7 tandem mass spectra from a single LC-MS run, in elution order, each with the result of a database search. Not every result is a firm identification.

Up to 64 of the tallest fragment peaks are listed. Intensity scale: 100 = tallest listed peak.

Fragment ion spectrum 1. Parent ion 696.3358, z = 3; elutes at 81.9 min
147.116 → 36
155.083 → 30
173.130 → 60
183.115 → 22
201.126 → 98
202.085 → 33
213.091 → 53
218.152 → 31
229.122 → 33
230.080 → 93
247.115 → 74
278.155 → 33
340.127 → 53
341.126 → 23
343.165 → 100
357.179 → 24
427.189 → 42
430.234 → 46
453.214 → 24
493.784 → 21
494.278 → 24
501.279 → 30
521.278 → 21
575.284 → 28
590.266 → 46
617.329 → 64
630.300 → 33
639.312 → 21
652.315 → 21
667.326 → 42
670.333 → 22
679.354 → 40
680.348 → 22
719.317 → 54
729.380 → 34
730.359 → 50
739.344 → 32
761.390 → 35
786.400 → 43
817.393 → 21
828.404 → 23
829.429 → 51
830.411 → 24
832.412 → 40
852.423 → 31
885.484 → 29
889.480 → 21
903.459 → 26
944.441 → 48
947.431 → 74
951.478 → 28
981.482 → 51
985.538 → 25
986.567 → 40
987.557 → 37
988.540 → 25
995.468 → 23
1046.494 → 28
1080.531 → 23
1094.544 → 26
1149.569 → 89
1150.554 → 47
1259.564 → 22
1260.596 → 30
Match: GPFVEAEVPDVDLEC[+57.0215]PDAK
Confidence: 90%
Lower-ranked matches: none
Intensity explained: 18%
Assignments:
147.116 → 36 [y1]
155.083 → 30 [b2]
173.130 → 60 [n/a]
183.115 → 22 [n/a]
201.126 → 98 [y2-NH3]
202.085 → 33 [n/a]
213.091 → 53 [n/a]
218.152 → 31 [y2]
229.122 → 33 [n/a]
230.080 → 93 [n/a]
247.115 → 74 [n/a]
278.155 → 33 [n/a]
340.127 → 53 [n/a]
341.126 → 23 [n/a]
343.165 → 100 [n/a]
357.179 → 24 [n/a]
427.189 → 42 [n/a]
430.234 → 46 [y4]
453.214 → 24 [n/a]
493.784 → 21 [n/a]
494.278 → 24 [n/a]
501.279 → 30 [n/a]
521.278 → 21 [n/a]
575.284 → 28 [n/a]
590.266 → 46 [y5]
617.329 → 64 [n/a]
630.300 → 33 [n/a]
639.312 → 21 [n/a]
652.315 → 21 [n/a]
667.326 → 42 [n/a]
670.333 → 22 [n/a]
679.354 → 40 [n/a]
680.348 → 22 [n/a]
719.317 → 54 [y6]
729.380 → 34 [n/a]
730.359 → 50 [n/a]
739.344 → 32 [n/a]
761.390 → 35 [n/a]
786.400 → 43 [n/a]
817.393 → 21 [n/a]
828.404 → 23 [n/a]
829.429 → 51 [n/a]
830.411 → 24 [n/a]
832.412 → 40 [n/a]
852.423 → 31 [n/a]
885.484 → 29 [n/a]
889.480 → 21 [n/a]
903.459 → 26 [n/a]
944.441 → 48 [n/a]
947.431 → 74 [y8]
951.478 → 28 [n/a]
981.482 → 51 [n/a]
985.538 → 25 [n/a]
986.567 → 40 [n/a]
987.557 → 37 [n/a]
988.540 → 25 [n/a]
995.468 → 23 [n/a]
1046.494 → 28 [y9]
1080.531 → 23 [n/a]
1094.544 → 26 [n/a]
1149.569 → 89 [n/a]
1150.554 → 47 [n/a]
1259.564 → 22 [n/a]
1260.596 → 30 [n/a]

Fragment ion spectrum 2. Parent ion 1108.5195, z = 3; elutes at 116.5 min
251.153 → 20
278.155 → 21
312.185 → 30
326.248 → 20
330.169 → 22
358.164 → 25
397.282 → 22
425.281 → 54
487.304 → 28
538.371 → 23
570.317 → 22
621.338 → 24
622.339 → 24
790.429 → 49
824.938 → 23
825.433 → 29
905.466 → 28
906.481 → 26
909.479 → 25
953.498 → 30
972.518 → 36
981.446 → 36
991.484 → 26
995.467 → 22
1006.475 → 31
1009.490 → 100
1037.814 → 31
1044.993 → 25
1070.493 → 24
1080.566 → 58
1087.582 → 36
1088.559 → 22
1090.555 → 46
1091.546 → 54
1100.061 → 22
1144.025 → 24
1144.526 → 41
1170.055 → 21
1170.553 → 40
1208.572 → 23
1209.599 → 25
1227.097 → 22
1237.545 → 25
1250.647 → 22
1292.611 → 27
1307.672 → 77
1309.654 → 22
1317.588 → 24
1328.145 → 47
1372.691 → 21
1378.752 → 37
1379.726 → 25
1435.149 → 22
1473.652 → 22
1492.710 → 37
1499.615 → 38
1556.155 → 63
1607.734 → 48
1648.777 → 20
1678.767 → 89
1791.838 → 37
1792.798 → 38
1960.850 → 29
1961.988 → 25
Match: ISEVFDC[+57.0215]WFESGSMPYAQVHYPFENKR
Confidence: 60%
Lower-ranked matches: none of these (40%)
Assignments:
251.153 → 20 [n/a]
278.155 → 21 [n/a]
312.185 → 30 [n/a]
326.248 → 20 [n/a]
330.169 → 22 [b3]
358.164 → 25 [n/a]
397.282 → 22 [n/a]
425.281 → 54 [n/a]
487.304 → 28 [n/a]
538.371 → 23 [n/a]
570.317 → 22 [n/a]
621.338 → 24 [n/a]
622.339 → 24 [n/a]
790.429 → 49 [y6]
824.938 → 23 [y13²⁺]
825.433 → 29 [y13²⁺ isotope]
905.466 → 28 [n/a]
906.481 → 26 [n/a]
909.479 → 25 [n/a]
953.498 → 30 [y7]
972.518 → 36 [n/a]
981.446 → 36 [n/a]
991.484 → 26 [n/a]
995.467 → 22 [n/a]
1006.475 → 31 [n/a]
1009.490 → 100 [n/a]
1037.814 → 31 [n/a]
1044.993 → 25 [n/a]
1070.493 → 24 [y18²⁺]
1080.566 → 58 [n/a]
1087.582 → 36 [n/a]
1088.559 → 22 [n/a]
1090.555 → 46 [y8]
1091.546 → 54 [n/a]
1100.061 → 22 [n/a]
1144.025 → 24 [y19²⁺]
1144.526 → 41 [y19²⁺ isotope]
1170.055 → 21 [n/a]
1170.553 → 40 [n/a]
1208.572 → 23 [n/a]
1209.599 → 25 [n/a]
1227.097 → 22 [n/a]
1237.545 → 25 [n/a]
1250.647 → 22 [n/a]
1292.611 → 27 [n/a]
1307.672 → 77 [n/a]
1309.654 → 22 [n/a]
1317.588 → 24 [n/a]
1328.145 → 47 [n/a]
1372.691 → 21 [n/a]
1378.752 → 37 [n/a]
1379.726 → 25 [n/a]
1435.149 → 22 [n/a]
1473.652 → 22 [n/a]
1492.710 → 37 [n/a]
1499.615 → 38 [n/a]
1556.155 → 63 [n/a]
1607.734 → 48 [n/a]
1648.777 → 20 [n/a]
1678.767 → 89 [n/a]
1791.838 → 37 [n/a]
1792.798 → 38 [n/a]
1960.850 → 29 [n/a]
1961.988 → 25 [n/a]
Looks chimeric with: VILEDVAMLHIKPDQFTYTSDHFETIMK (3+), giving y2 278.16, b3 326.25, b5 570.32, y5 621.34, y7 905.47, y10 1208.57

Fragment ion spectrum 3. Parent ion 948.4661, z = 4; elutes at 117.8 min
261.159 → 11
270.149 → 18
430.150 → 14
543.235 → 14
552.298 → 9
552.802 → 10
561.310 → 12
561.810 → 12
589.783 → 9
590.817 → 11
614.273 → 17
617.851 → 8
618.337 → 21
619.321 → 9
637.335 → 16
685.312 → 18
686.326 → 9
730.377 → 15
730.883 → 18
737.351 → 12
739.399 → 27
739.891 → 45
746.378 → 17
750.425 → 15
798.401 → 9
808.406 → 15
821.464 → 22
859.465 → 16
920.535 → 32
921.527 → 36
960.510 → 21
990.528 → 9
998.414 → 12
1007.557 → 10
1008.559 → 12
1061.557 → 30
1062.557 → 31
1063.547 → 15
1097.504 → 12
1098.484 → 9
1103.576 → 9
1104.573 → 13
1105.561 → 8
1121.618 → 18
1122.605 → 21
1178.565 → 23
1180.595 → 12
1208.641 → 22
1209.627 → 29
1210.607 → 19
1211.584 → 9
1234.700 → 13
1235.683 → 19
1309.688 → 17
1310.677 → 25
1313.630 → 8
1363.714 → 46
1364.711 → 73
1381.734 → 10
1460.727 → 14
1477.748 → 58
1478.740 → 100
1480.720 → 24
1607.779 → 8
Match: GVEHPLSGVQGETLTSWSLATDPSYPC[+57.0215]LAGPC[+57.0215]TFR
Confidence: 60%
Lower-ranked matches: none of these (40%)
Assignments:
261.159 → 11 [n/a]
270.149 → 18 [n/a]
430.150 → 14 [n/a]
543.235 → 14 [n/a]
552.298 → 9 [n/a]
552.802 → 10 [n/a]
561.310 → 12 [n/a]
561.810 → 12 [n/a]
589.783 → 9 [y10²⁺]
590.817 → 11 [n/a]
614.273 → 17 [n/a]
617.851 → 8 [n/a]
618.337 → 21 [n/a]
619.321 → 9 [n/a]
637.335 → 16 [n/a]
685.312 → 18 [n/a]
686.326 → 9 [n/a]
730.377 → 15 [n/a]
730.883 → 18 [n/a]
737.351 → 12 [y6]
739.399 → 27 [n/a]
739.891 → 45 [n/a]
746.378 → 17 [n/a]
750.425 → 15 [n/a]
798.401 → 9 [n/a]
808.406 → 15 [n/a]
821.464 → 22 [n/a]
859.465 → 16 [n/a]
920.535 → 32 [n/a]
921.527 → 36 [n/a]
960.510 → 21 [n/a]
990.528 → 9 [n/a]
998.414 → 12 [n/a]
1007.557 → 10 [n/a]
1008.559 → 12 [n/a]
1061.557 → 30 [b11]
1062.557 → 31 [b11 isotope]
1063.547 → 15 [n/a]
1097.504 → 12 [n/a]
1098.484 → 9 [n/a]
1103.576 → 9 [n/a]
1104.573 → 13 [n/a]
1105.561 → 8 [n/a]
1121.618 → 18 [n/a]
1122.605 → 21 [n/a]
1178.565 → 23 [y10]
1180.595 → 12 [n/a]
1208.641 → 22 [n/a]
1209.627 → 29 [n/a]
1210.607 → 19 [n/a]
1211.584 → 9 [n/a]
1234.700 → 13 [n/a]
1235.683 → 19 [n/a]
1309.688 → 17 [n/a]
1310.677 → 25 [n/a]
1313.630 → 8 [n/a]
1363.714 → 46 [n/a]
1364.711 → 73 [n/a]
1381.734 → 10 [n/a]
1460.727 → 14 [n/a]
1477.748 → 58 [n/a]
1478.740 → 100 [n/a]
1480.720 → 24 [n/a]
1607.779 → 8 [n/a]

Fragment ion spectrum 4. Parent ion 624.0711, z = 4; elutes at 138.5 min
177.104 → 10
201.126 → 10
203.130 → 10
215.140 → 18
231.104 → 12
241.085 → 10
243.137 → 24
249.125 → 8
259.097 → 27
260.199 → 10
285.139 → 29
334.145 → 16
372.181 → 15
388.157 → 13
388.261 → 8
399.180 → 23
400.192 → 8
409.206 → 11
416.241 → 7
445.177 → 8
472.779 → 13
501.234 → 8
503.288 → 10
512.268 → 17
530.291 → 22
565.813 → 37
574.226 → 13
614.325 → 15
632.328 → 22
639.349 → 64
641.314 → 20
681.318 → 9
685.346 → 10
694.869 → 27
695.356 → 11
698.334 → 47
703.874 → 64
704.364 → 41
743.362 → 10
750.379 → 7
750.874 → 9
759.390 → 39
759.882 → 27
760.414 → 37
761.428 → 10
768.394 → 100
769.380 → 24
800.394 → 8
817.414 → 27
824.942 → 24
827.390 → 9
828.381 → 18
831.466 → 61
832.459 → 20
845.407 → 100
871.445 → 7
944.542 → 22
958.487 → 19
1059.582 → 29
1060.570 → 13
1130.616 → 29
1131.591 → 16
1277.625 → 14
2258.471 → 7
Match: FHNLEGFLEEFADIAKEDQIK
Confidence: 99%
Lower-ranked matches: none
Intensity explained: 75%
Assignments:
177.104 → 10 [n/a]
201.126 → 10 [n/a]
203.130 → 10 [n/a]
215.140 → 18 [n/a]
231.104 → 12 [n/a]
241.085 → 10 [internal-EE-H2O]
243.137 → 24 [y4-H2O²⁺]
249.125 → 8 [n/a]
259.097 → 27 [internal-EE]
260.199 → 10 [y2]
285.139 → 29 [b2]
334.145 → 16 [internal-EGF]
372.181 → 15 [internal-LEE]
388.157 → 13 [n/a]
388.261 → 8 [y3]
399.180 → 23 [b3]
400.192 → 8 [n/a]
409.206 → 11 [n/a]
416.241 → 7 [y7²⁺]
445.177 → 8 [n/a]
472.779 → 13 [y8²⁺]
501.234 → 8 [internal-KEDQ]
503.288 → 10 [y4]
512.268 → 17 [b4]
530.291 → 22 [y9²⁺]
565.813 → 37 [y10²⁺]
574.226 → 13 [n/a]
614.325 → 15 [y5-H2O]
632.328 → 22 [y5]
639.349 → 64 [y11²⁺]
641.314 → 20 [b5]
681.318 → 9 [b6-NH3]
685.346 → 10 [n/a]
694.869 → 27 [y12-H2O²⁺]
695.356 → 11 [y12-NH3²⁺]
698.334 → 47 [b6]
703.874 → 64 [y12²⁺]
704.364 → 41 [n/a]
743.362 → 10 [n/a]
750.379 → 7 [n/a]
750.874 → 9 [n/a]
759.390 → 39 [y13-H2O²⁺]
759.882 → 27 [y13-NH3²⁺]
760.414 → 37 [n/a]
761.428 → 10 [n/a]
768.394 → 100 [y13²⁺]
769.380 → 24 [n/a]
800.394 → 8 [n/a]
817.414 → 27 [a7]
824.942 → 24 [y14²⁺]
827.390 → 9 [b7-H2O]
828.381 → 18 [b7-NH3]
831.466 → 61 [y7]
832.459 → 20 [n/a]
845.407 → 100 [b7]
871.445 → 7 [n/a]
944.542 → 22 [y8]
958.487 → 19 [b8]
1059.582 → 29 [y9]
1060.570 → 13 [n/a]
1130.616 → 29 [y10]
1131.591 → 16 [n/a]
1277.625 → 14 [n/a]
2258.471 → 7 [n/a]

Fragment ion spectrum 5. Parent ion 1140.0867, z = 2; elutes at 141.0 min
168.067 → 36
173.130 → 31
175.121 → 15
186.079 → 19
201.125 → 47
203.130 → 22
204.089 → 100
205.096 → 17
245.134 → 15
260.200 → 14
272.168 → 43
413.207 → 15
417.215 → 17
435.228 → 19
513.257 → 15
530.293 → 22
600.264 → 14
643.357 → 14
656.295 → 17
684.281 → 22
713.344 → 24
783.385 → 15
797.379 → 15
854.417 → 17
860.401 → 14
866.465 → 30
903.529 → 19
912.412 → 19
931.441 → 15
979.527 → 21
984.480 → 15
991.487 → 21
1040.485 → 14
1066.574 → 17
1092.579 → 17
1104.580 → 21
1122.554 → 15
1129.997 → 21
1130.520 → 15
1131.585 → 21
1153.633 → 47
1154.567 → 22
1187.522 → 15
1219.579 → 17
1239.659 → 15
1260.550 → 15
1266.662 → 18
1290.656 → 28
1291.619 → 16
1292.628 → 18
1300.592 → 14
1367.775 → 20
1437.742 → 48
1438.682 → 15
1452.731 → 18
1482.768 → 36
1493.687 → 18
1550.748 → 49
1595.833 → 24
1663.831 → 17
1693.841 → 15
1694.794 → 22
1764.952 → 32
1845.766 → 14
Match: AEAMSGHIDQFLIATFMQLR
Confidence: 90%
Lower-ranked matches: none
Intensity explained: 15%
Assignments:
168.067 → 36 [n/a]
173.130 → 31 [n/a]
175.121 → 15 [y1]
186.079 → 19 [n/a]
201.125 → 47 [n/a]
203.130 → 22 [n/a]
204.089 → 100 [n/a]
205.096 → 17 [n/a]
245.134 → 15 [n/a]
260.200 → 14 [n/a]
272.168 → 43 [n/a]
413.207 → 15 [n/a]
417.215 → 17 [n/a]
435.228 → 19 [n/a]
513.257 → 15 [n/a]
530.293 → 22 [n/a]
600.264 → 14 [n/a]
643.357 → 14 [n/a]
656.295 → 17 [n/a]
684.281 → 22 [b7]
713.344 → 24 [n/a]
783.385 → 15 [n/a]
797.379 → 15 [b8]
854.417 → 17 [n/a]
860.401 → 14 [n/a]
866.465 → 30 [y7]
903.529 → 19 [n/a]
912.412 → 19 [n/a]
931.441 → 15 [n/a]
979.527 → 21 [y8]
984.480 → 15 [n/a]
991.487 → 21 [n/a]
1040.485 → 14 [n/a]
1066.574 → 17 [n/a]
1092.579 → 17 [n/a]
1104.580 → 21 [n/a]
1122.554 → 15 [n/a]
1129.997 → 21 [n/a]
1130.520 → 15 [n/a]
1131.585 → 21 [n/a]
1153.633 → 47 [n/a]
1154.567 → 22 [n/a]
1187.522 → 15 [b11]
1219.579 → 17 [n/a]
1239.659 → 15 [n/a]
1260.550 → 15 [n/a]
1266.662 → 18 [n/a]
1290.656 → 28 [n/a]
1291.619 → 16 [n/a]
1292.628 → 18 [n/a]
1300.592 → 14 [b12]
1367.775 → 20 [y11]
1437.742 → 48 [n/a]
1438.682 → 15 [n/a]
1452.731 → 18 [n/a]
1482.768 → 36 [y12]
1493.687 → 18 [n/a]
1550.748 → 49 [n/a]
1595.833 → 24 [y13]
1663.831 → 17 [n/a]
1693.841 → 15 [n/a]
1694.794 → 22 [n/a]
1764.952 → 32 [n/a]
1845.766 → 14 [n/a]

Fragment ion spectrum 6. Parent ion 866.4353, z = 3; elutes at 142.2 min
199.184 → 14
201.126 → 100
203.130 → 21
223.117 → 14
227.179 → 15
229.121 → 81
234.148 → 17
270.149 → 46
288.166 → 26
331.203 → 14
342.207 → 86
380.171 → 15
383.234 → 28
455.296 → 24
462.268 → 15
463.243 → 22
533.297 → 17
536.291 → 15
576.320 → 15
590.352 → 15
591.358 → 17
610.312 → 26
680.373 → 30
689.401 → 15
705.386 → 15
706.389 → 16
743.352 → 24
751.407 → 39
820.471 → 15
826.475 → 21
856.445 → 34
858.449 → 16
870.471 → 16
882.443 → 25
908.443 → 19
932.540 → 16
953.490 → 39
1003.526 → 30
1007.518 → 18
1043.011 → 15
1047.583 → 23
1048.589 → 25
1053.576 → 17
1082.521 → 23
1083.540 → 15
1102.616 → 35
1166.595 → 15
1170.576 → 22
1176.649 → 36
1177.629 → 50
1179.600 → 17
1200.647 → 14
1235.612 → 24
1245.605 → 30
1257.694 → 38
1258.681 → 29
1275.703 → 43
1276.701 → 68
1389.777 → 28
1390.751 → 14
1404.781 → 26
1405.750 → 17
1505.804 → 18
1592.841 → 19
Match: KEEENLLFYSVYEAMAFAEVSK
Confidence: 99%
Lower-ranked matches: none
Intensity explained: 23%
Assignments:
199.184 → 14 [n/a]
201.126 → 100 [n/a]
203.130 → 21 [n/a]
223.117 → 14 [y4-NH3²⁺]
227.179 → 15 [n/a]
229.121 → 81 [n/a]
234.148 → 17 [y2]
270.149 → 46 [n/a]
288.166 → 26 [n/a]
331.203 → 14 [n/a]
342.207 → 86 [n/a]
380.171 → 15 [n/a]
383.234 → 28 [n/a]
455.296 → 24 [n/a]
462.268 → 15 [y4]
463.243 → 22 [n/a]
533.297 → 17 [y5]
536.291 → 15 [n/a]
576.320 → 15 [n/a]
590.352 → 15 [n/a]
591.358 → 17 [n/a]
610.312 → 26 [n/a]
680.373 → 30 [y6]
689.401 → 15 [n/a]
705.386 → 15 [n/a]
706.389 → 16 [n/a]
743.352 → 24 [b6]
751.407 → 39 [y7]
820.471 → 15 [n/a]
826.475 → 21 [n/a]
856.445 → 34 [b7]
858.449 → 16 [n/a]
870.471 → 16 [n/a]
882.443 → 25 [y8]
908.443 → 19 [n/a]
932.540 → 16 [n/a]
953.490 → 39 [y9]
1003.526 → 30 [b8]
1007.518 → 18 [n/a]
1043.011 → 15 [n/a]
1047.583 → 23 [n/a]
1048.589 → 25 [n/a]
1053.576 → 17 [n/a]
1082.521 → 23 [y10]
1083.540 → 15 [n/a]
1102.616 → 35 [n/a]
1166.595 → 15 [b9]
1170.576 → 22 [y20²⁺]
1176.649 → 36 [n/a]
1177.629 → 50 [n/a]
1179.600 → 17 [n/a]
1200.647 → 14 [n/a]
1235.612 → 24 [b10-H2O]
1245.605 → 30 [y11]
1257.694 → 38 [n/a]
1258.681 → 29 [n/a]
1275.703 → 43 [n/a]
1276.701 → 68 [n/a]
1389.777 → 28 [n/a]
1390.751 → 14 [n/a]
1404.781 → 26 [n/a]
1405.750 → 17 [n/a]
1505.804 → 18 [n/a]
1592.841 → 19 [n/a]

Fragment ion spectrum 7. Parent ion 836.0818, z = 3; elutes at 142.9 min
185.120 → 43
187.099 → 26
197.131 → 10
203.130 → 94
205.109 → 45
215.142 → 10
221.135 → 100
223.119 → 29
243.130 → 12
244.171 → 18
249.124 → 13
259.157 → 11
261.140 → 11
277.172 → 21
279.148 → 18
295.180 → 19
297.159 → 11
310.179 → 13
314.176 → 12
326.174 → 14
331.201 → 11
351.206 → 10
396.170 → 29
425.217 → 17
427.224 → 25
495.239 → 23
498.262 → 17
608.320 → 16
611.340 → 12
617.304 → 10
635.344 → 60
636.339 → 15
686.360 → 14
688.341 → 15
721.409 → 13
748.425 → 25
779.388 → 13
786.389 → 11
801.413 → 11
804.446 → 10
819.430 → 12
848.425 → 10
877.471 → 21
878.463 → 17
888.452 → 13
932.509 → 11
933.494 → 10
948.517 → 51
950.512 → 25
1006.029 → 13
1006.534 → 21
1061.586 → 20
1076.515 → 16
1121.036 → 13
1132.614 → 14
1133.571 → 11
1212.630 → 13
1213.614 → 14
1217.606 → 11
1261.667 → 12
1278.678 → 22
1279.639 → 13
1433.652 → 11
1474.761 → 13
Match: TFQELAVFHDLEGMWEELSPK
Confidence: 90%
Lower-ranked matches: none
Intensity explained: 8%
Assignments:
185.120 → 43 [n/a]
187.099 → 26 [n/a]
197.131 → 10 [n/a]
203.130 → 94 [n/a]
205.109 → 45 [n/a]
215.142 → 10 [n/a]
221.135 → 100 [n/a]
223.119 → 29 [n/a]
243.130 → 12 [n/a]
244.171 → 18 [y2]
249.124 → 13 [b2]
259.157 → 11 [n/a]
261.140 → 11 [n/a]
277.172 → 21 [n/a]
279.148 → 18 [n/a]
295.180 → 19 [n/a]
297.159 → 11 [n/a]
310.179 → 13 [n/a]
314.176 → 12 [y3-NH3]
326.174 → 14 [n/a]
331.201 → 11 [y3]
351.206 → 10 [n/a]
396.170 → 29 [n/a]
425.217 → 17 [n/a]
427.224 → 25 [n/a]
495.239 → 23 [n/a]
498.262 → 17 [n/a]
608.320 → 16 [n/a]
611.340 → 12 [n/a]
617.304 → 10 [n/a]
635.344 → 60 [n/a]
636.339 → 15 [n/a]
686.360 → 14 [n/a]
688.341 → 15 [n/a]
721.409 → 13 [n/a]
748.425 → 25 [n/a]
779.388 → 13 [n/a]
786.389 → 11 [n/a]
801.413 → 11 [n/a]
804.446 → 10 [n/a]
819.430 → 12 [n/a]
848.425 → 10 [n/a]
877.471 → 21 [n/a]
878.463 → 17 [n/a]
888.452 → 13 [y7]
932.509 → 11 [n/a]
933.494 → 10 [n/a]
948.517 → 51 [n/a]
950.512 → 25 [n/a]
1006.029 → 13 [n/a]
1006.534 → 21 [n/a]
1061.586 → 20 [n/a]
1076.515 → 16 [y9]
1121.036 → 13 [y19-NH3²⁺]
1132.614 → 14 [n/a]
1133.571 → 11 [n/a]
1212.630 → 13 [n/a]
1213.614 → 14 [n/a]
1217.606 → 11 [n/a]
1261.667 → 12 [n/a]
1278.678 → 22 [n/a]
1279.639 → 13 [n/a]
1433.652 → 11 [y12]
1474.761 → 13 [n/a]

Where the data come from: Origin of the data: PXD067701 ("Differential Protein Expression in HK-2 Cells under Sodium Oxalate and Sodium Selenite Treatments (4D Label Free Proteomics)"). Species sampled: Homo sapiens. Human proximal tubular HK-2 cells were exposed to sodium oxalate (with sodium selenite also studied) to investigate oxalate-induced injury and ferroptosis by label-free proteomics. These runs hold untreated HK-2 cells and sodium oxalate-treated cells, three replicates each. Recorded for this sample: strain: HK-2; material: cells. The proteins were cleaved with trypsin. Recorded with HCD fragmentation (instrument: Q Exactive).